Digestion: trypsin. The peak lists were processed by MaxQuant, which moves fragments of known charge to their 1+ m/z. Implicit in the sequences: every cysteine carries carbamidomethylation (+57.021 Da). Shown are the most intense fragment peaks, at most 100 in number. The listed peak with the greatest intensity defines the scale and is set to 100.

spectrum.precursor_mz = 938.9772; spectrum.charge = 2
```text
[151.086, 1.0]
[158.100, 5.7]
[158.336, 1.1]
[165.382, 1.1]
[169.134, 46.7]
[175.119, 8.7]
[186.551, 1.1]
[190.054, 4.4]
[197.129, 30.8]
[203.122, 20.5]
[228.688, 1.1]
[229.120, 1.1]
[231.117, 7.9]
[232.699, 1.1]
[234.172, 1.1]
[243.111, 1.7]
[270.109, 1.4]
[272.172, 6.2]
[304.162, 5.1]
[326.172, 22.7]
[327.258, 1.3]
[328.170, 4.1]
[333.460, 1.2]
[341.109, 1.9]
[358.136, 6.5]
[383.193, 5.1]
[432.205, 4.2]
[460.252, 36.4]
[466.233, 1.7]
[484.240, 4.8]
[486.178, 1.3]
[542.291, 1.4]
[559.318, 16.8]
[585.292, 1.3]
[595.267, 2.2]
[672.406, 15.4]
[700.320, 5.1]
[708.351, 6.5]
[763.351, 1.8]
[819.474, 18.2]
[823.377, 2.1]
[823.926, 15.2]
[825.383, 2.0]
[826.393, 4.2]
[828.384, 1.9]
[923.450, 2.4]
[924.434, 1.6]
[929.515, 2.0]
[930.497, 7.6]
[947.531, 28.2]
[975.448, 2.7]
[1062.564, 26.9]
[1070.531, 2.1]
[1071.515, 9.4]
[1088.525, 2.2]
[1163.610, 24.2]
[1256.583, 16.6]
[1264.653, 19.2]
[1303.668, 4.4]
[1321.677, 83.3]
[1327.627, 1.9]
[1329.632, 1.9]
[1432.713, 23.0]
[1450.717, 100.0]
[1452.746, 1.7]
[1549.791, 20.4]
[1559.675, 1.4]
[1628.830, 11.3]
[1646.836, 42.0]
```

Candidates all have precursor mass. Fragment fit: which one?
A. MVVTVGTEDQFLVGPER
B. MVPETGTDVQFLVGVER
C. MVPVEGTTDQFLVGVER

C

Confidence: almost certain, 99%
Matched peaks:
169.13  internal VP-CO
175.12  y1+
197.13  internal VP
203.12  a2+
229.12  internal VE
231.12  b2+
304.16  y2+
326.17  internal PVE
328.17  b3+
383.19  internal PVEG
460.25  y4+
484.24  internal PVEGT
542.29  y5-NH3+
559.32  y5+
585.29  internal PVEGTT
672.41  y6+
819.47  y7+
823.93  y15++
929.52  y8-H2O+
930.50  y8-NH3+
947.53  y8+
1062.56  y9+
1163.61  y10+
1264.65  y11+
1303.67  y12-H2O+
1321.68  y12+
1432.71  y13-H2O+
1450.72  y13+
1549.79  y14+
1628.83  y15-H2O+
1646.84  y15+